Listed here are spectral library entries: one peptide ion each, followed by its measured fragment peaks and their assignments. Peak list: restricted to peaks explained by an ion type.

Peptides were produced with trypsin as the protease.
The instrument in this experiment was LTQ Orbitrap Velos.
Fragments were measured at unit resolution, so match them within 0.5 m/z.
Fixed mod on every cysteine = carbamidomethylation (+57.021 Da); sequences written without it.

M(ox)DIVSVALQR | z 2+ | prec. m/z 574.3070
263.06, 14 "b2";
376.20, 73 "b3";
416.33, 21 "y3";
475.27, 41 "b4";
487.35, 46 "y4";
544.37, 13 "b5-H2O";
586.38, 19 "y5";
643.31, 12 "b6-H2O";
661.39, 12 "b6";
673.43, 87 "y6";
674.42, 21 "y6 M+1";
732.46, 13 "b7";
772.47, 100 "y7";
773.46, 33 "y7 M+1";
885.54, 14 "y8"
Est. probability: 99%

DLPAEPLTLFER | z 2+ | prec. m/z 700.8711
298.13, 3 "a3";
451.25, 2 "y3";
526.27, 9 "b5";
527.24, 2 "b5 M+1";
586.98, 100 "y10++";
665.47, 2 "y5";
875.45, 20 "y7";
876.45, 10 "y7 M+1";
1004.47, 3 "y8";
1172.60, 3 "y10"
Est. probability: 99%

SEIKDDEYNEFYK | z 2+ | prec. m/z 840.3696
457.24, 14 "y3";
573.19, 14 "b5";
586.19, 8 "y4";
675.88, 54 "y10++";
688.29, 17 "b6";
700.24, 9 "y5";
732.51, 100 "y11++";
817.37, 9 "b7";
831.52, 15 "parent-H2O++";
863.33, 16 "y6";
864.42, 10 "y6 M+1";
992.40, 25 "y7";
993.48, 9 "y7 M+1";
1107.43, 25 "y8";
1108.44, 17 "y8 M+1";
1222.43, 68 "y9";
1350.52, 14 "y10";
1351.63, 10 "y10 M+1";
1370.54, 10 "b11"
Est. probability: 99%